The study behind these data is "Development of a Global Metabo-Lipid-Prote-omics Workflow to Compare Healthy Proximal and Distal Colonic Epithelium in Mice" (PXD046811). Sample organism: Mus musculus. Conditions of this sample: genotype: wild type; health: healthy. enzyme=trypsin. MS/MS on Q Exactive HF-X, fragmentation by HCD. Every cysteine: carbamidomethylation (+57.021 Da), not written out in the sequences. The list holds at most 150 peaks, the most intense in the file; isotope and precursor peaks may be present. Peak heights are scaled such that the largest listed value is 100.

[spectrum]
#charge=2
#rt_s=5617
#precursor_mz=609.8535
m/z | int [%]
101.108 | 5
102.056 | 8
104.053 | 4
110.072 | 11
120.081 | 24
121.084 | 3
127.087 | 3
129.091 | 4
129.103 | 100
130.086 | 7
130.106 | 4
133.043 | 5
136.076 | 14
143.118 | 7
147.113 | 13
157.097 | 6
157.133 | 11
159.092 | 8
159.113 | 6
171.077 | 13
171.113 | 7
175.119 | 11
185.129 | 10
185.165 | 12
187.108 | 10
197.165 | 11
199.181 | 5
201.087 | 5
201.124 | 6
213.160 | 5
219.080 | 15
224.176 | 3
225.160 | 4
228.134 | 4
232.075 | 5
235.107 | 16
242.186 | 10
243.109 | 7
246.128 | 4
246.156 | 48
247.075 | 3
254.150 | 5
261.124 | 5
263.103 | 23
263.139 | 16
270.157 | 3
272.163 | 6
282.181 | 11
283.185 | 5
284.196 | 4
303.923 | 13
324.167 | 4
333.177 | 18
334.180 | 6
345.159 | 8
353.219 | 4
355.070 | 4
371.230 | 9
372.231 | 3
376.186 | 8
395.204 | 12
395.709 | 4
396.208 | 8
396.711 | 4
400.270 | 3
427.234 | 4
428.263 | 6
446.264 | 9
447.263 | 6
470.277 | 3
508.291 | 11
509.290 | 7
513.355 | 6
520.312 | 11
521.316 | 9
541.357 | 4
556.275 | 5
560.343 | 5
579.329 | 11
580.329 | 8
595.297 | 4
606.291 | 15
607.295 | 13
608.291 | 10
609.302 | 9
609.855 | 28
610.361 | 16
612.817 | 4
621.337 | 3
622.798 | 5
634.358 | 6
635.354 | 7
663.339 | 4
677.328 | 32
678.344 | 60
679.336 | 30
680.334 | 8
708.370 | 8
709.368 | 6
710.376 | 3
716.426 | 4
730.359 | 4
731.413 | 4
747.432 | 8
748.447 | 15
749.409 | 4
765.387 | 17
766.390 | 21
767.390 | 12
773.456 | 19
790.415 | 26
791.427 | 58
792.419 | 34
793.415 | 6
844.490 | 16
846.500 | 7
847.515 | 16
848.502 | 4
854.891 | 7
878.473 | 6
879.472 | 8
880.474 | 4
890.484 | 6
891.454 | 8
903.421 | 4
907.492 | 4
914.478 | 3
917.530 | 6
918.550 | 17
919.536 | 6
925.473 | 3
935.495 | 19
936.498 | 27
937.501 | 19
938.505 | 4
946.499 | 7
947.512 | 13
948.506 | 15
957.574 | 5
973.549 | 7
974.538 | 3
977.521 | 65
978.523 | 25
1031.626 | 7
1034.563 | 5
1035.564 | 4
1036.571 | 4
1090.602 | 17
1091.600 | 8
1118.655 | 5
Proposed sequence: KIWLGLFDAR
Confidence: 99%
Modifications: none
Calculated monoisotopic mass: 1217.6921 Da
Intensity explained: 23%
Bonds covered: 7 of 9
Taxon: Mus musculus
Marked peaks: {"101.108": "a1", "120.081": "imm. F", "121.084": "imm. F isotope", "159.092": "imm. W", "175.119": "y1", "224.176": "b2-H2O", "225.160": "b2-NH3", "242.186": "b2", "246.156": "y2", "284.196": "internal-LGL", "376.186": "internal-LFD", "400.270": "a3", "428.263": "b3", "470.277": "internal-IWLG", "513.355": "a4", "541.357": "b4", "609.855": "precursor 2+", "610.361": "precursor 2+ isotope", "621.337": "y5", "791.427": "y7", "973.549": "b8", "977.521": "y8", "978.523": "y8 isotope", "1090.602": "y9", "1091.600": "y9 isotope"}
Probable second peptide in the scan: VSHALAEGLGVIACIGEK, charge 3, m/z 608.66; its peaks: y1 147.113, b2 187.108, b3 324.167, y3 333.177, b4 395.204, y5 606.291, y6 677.328, b7 708.370, b8 765.387, y7 790.415, b9 878.473, b10 935.495, y9 946.499, b11 1034.563